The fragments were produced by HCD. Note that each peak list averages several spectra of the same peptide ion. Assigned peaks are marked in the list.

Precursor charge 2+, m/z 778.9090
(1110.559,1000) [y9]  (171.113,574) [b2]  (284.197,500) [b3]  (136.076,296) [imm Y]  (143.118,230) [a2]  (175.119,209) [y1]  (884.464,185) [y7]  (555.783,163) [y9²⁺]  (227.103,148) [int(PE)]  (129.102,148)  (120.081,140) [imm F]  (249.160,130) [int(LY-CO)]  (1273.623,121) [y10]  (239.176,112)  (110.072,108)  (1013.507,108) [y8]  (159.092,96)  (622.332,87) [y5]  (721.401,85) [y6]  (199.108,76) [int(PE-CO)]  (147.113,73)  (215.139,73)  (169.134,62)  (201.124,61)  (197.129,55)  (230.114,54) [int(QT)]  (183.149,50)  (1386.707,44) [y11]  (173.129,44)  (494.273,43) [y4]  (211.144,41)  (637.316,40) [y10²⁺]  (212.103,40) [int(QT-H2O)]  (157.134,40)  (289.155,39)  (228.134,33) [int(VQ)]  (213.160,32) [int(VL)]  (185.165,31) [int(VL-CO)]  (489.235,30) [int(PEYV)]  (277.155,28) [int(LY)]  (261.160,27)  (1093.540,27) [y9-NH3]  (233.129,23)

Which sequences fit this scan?
AVLYPEYVQTFAR
Confidence: 0.99